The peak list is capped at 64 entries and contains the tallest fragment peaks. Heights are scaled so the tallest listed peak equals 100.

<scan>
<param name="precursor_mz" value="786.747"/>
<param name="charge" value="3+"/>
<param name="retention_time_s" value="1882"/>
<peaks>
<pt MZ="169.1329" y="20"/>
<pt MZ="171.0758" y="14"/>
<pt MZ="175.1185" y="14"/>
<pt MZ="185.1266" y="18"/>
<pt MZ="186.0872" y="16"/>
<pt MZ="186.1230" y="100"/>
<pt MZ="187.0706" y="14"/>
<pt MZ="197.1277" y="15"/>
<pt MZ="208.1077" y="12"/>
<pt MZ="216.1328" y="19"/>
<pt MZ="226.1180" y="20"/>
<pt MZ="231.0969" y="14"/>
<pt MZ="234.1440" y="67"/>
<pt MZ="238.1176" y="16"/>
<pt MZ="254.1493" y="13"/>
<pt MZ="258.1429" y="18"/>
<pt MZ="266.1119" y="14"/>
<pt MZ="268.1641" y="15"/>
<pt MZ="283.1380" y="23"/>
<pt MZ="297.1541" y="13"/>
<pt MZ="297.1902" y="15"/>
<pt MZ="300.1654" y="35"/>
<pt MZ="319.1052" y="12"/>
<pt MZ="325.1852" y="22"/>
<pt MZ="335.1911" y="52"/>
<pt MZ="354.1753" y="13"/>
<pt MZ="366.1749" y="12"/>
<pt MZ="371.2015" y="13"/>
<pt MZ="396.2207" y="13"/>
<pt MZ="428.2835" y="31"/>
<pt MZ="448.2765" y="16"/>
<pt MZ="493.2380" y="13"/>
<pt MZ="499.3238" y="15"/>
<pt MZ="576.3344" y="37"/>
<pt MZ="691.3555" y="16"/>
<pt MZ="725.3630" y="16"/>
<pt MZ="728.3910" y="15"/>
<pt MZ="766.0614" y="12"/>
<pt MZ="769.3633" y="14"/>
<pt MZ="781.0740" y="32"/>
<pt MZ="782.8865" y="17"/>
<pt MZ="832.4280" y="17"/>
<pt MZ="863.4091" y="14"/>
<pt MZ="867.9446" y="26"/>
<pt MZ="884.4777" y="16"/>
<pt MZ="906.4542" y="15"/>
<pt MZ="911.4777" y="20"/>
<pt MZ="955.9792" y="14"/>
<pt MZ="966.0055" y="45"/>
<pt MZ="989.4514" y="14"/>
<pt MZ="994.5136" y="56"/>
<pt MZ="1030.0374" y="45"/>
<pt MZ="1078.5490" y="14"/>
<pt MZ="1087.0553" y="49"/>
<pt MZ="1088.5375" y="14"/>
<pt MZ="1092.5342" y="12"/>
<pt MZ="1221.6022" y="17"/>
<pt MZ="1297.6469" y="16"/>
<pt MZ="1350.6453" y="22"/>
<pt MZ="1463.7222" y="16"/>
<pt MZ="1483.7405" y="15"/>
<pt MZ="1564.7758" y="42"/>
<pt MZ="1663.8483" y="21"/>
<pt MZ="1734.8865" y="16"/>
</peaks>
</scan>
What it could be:
#1 (cam)-KNAGPVAVTIETTRGDDGALTSK: fair, 80%
#2 K(cam)NAGPVAVTIETTRGDDGALTSK: speculative, 10%
The site of the modification is ambiguous.
From protein: Uncharacterized protein (PHATRDRAFT_50236, B7GDE6) | Protein positions: 30-52 | Neutral mass: 2357.219 Da
Explained peaks (top candidate):
* 234.14 = y(2) +SK
* 335.19 = y(3) +T
* 448.28 = y(4) +L
* 576.33 = y(6) +GA
* 691.36 = y(7) +D
* 863.41 = y(9) +GD
* 1221.60 = y(12) +TTR
* 1350.65 = y(13) +E
* 1463.72 = y(14) +I
* 1564.78 = y(15) +T
* 782.89 = y(15)++
* 1663.85 = y(16) +V
* 832.43 = y(16)++
* 1734.89 = y(17) +A
* 867.94 = y(17)++
* 966.01 = y(19)++ +PV
* 994.51 = y(20)++ +G
* 1030.04 = y(21)++ +A
* 1087.06 = y(22)++ +N
* 186.12 = b(1) +(cam)-K
* 300.17 = b(2) +N
* 371.20 = b(3) +A
* 955.98 = b(19)++
* 216.13 = y(2)-H2O
* 1078.55 = y(22)-NH3++
* 283.14 = b(2)-NH3
* 354.18 = b(3)-NH3
* 781.07 = prec-NH3+++
* 169.13 = int PV-CO
* 185.13 = int AL
* 186.09 = int NA
* 197.13 = int PV
* 226.12 = int AGP
* 231.10 = int ET
* 254.15 = int GPV
* 268.16 = int PVA
* 325.19 = int AGPV

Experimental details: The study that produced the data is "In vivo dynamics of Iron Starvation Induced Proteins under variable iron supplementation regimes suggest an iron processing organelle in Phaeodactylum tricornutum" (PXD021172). Material from Phaeodactylum tricornutum was analysed. Experimental condition: material: cells. The protein sample was treated with trypsin for digestion. Instrument used: Q Exactive Plus.